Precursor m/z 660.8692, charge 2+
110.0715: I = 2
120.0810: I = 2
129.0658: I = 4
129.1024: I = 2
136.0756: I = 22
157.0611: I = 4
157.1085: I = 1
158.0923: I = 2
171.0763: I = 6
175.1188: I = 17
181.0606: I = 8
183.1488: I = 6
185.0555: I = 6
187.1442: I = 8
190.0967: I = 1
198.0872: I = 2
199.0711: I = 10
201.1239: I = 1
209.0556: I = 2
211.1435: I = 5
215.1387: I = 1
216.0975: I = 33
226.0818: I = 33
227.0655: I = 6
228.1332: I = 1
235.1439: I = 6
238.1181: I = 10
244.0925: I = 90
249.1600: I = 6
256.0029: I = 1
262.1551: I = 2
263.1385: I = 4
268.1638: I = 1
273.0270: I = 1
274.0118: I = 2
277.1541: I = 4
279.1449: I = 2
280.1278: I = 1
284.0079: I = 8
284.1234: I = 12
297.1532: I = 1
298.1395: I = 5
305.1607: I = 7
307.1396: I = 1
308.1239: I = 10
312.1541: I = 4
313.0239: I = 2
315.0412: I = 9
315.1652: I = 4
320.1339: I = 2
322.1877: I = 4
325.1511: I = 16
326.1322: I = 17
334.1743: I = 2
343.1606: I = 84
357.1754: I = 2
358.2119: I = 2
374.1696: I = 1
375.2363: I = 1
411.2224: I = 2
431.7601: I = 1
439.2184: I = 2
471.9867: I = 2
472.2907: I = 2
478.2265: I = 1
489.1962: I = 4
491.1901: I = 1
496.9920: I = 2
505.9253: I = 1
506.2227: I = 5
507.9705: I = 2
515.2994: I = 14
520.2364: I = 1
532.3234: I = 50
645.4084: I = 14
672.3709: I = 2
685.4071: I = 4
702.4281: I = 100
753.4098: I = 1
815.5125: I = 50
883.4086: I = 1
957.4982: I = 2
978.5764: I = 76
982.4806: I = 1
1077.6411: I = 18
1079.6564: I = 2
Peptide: NEVYLGLPIFR 99%
Elemental formula: C63H97N15O16 | Mass error: +0.1 ppm | Backbone bonds with an ion: 8 of 10 | Species: Homo sapiens | Stretches of unproven order: N1-E2, P8-I9
What each peak is:
702.4281 → y6+
244.0925 → b2+
343.1606 → b3+
978.5764 → y8+
815.5125 → y7+
532.3234 → y4+
216.0975 → a2+
226.0818 → b2-H2O+
136.0756 → imm. Y
1077.6411 → y9+
175.1188 → y1+
326.1322 → b3-NH3+
325.1511 → b3-H2O+
515.2994 → y4-NH3+
645.4084 → y5+
305.1607 → y2-NH3+
227.0655 → b2-NH3+
249.1600 → internal YL-CO
235.1439 → internal VY-CO
183.1488 → internal LP-CO
506.2227 → b4+
211.1435 → internal LP
263.1385 → internal VY
315.1652 → a3+
322.1877 → y2+
277.1541 → internal YL
685.4071 → y6-NH3+
489.1962 → b4-NH3+
358.2119 → internal PIF
120.0810 → imm. F
334.1743 → internal YLG
158.0923 → y1-NH3+
478.2265 → a4+
157.1085 → y1-H2O+
268.1638 → internal GLP

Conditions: Source organism: Homo sapiens. These are HCD spectra.